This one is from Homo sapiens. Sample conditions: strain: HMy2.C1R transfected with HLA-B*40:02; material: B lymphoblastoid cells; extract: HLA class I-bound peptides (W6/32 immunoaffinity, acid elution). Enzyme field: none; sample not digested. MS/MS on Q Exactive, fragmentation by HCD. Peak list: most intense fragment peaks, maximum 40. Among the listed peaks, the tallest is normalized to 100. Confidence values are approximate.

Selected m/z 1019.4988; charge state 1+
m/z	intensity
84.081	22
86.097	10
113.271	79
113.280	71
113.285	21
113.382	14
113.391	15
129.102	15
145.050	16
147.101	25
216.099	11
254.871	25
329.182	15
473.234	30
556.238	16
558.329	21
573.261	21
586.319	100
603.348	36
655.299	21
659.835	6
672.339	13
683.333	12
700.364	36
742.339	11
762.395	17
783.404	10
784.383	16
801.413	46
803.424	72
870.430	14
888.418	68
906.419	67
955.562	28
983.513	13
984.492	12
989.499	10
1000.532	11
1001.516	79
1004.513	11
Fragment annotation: y5 at 603.348 | y7 at 803.424 | b5 at 573.261 | b6 at 672.339 | b8 at 888.418 | y5-NH3 at 586.319 | b5-NH3 at 556.238 | b6-NH3 at 655.299 | b7-NH3 at 742.339 | imm. L/I at 86.097
Shortlist:
1. SEAERVSEL [0.99]
Elemental formula: C41H70N12O18
Mass error: -1.5 ppm
Explained intensity: 32%
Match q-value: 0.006
Observed mass: 1018.492 Da